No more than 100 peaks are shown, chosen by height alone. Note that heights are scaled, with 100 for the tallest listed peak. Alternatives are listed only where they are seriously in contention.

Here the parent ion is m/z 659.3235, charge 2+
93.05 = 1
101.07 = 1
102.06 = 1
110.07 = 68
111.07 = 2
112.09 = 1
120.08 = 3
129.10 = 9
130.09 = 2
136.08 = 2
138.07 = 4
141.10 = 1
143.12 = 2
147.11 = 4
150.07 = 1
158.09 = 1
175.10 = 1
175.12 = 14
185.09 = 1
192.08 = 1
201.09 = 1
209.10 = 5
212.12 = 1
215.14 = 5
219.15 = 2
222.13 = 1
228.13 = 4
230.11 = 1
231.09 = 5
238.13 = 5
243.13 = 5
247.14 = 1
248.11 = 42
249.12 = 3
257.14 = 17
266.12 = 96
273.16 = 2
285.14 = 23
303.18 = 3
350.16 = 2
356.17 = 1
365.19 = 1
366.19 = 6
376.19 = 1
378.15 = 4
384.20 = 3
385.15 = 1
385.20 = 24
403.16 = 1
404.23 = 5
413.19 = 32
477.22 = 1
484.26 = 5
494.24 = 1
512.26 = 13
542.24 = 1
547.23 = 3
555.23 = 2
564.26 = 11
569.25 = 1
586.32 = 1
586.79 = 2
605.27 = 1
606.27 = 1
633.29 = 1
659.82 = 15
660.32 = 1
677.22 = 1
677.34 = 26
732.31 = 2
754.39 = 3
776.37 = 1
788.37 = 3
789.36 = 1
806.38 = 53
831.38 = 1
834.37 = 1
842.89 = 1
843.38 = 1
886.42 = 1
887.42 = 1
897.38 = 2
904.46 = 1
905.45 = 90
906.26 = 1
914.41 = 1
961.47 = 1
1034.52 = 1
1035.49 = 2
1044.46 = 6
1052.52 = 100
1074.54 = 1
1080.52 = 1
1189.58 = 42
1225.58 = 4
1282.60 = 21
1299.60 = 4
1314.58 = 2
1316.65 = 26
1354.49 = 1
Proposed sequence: GAHFVELC(+57.02)TQR (confidence 0.99)
Molecular formula: C56H88N18O17S
Theoretical neutral mass: 1316.6296 Da
Mass error: +2.2 ppm
Intensity explained: 81%
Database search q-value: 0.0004
Precursor neutral mass: 1316.632 Da
Residues the ladder does not order: G1-A2
Ions assigned: 175.12 is y1, 303.18 is y2, 404.23 is y3, 564.26 is y4, 677.34 is y5, 806.38 is y6, 905.45 is y7, 1052.52 is y8, 1189.58 is y9, 266.12 is b3, 413.19 is b4, 512.26 is b5, 754.39 is b7, 914.41 is b8, 158.09 is y1-NH3, 547.23 is y4-NH3, 788.37 is y6-H2O, 789.36 is y6-NH3, 1035.49 is y8-NH3, 586.79 is y9-NH3^2+, 248.11 is b3-H2O, 101.07 is a2, 238.13 is a3, 385.20 is a4, 484.26 is a5, 886.42 is a8, 209.10 is AH internal, 215.14 is EL-CO internal, 219.15 is FV-CO internal, 230.11 is TQ internal, 243.13 is EL internal, 247.14 is FV internal, 257.14 is HF-CO internal, 285.14 is HF internal, 356.17 is AHF internal, 376.19 is FVE internal, 384.20 is HFV internal, 403.16 is ELC(+57.02) internal, 102.06 is imm E, 110.07 is imm H, 112.09 is imm R-NH3, 120.08 is imm F, 111.07 is imm H iso1, 249.12 is b3-H2O iso1, 887.42 is a8 iso1

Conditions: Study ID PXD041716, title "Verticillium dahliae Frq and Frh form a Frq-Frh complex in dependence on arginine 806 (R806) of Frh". The sample derives from Verticillium dahliae JR2. Experimental condition: strain: JR2; material: mycelium; medium: simulated xylem medium; time: 2 days; extract: GFP pull-down eluate. The protease used was trypsin. Acquired on Q Exactive HF. Charge deconvolution was applied to those fragments whose charge was readable.